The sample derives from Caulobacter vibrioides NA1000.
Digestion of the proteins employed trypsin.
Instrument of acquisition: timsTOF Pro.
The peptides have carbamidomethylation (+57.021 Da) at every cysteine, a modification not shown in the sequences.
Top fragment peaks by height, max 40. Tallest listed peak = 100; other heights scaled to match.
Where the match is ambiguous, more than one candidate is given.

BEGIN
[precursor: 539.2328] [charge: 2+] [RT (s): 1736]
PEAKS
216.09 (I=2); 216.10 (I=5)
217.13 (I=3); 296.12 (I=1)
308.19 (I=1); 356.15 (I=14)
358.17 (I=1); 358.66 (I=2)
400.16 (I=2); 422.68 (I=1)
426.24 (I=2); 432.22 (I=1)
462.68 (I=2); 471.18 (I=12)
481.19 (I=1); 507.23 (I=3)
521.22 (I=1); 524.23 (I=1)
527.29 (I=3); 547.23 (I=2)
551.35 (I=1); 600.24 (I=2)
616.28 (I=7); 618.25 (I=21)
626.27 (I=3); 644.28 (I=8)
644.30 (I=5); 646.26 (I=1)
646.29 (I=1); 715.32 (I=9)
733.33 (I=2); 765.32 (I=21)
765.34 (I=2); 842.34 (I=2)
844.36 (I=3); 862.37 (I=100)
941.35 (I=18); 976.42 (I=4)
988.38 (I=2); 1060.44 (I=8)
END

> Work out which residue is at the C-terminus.
Glutamate [E].

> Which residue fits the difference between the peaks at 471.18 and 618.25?
The spacing comes out at 147.07. That corresponds to phenylalanine (F), residue mass 147.07.

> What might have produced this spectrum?
TNPFFDHAE - 0.99

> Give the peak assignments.
b2 = 216.10; b3-NH3 = 296.12; y3 = 356.15; y7-H2O++ = 422.68; y4 = 471.18; int. FFDH = 547.23; y5-H2O = 600.24; y5 = 618.25; int. PFFDH = 644.28; int. PFFDHA = 715.32; y6 = 765.32; b7-NH3 = 842.34; y7-H2O = 844.36; y7 = 862.37; y8 = 976.42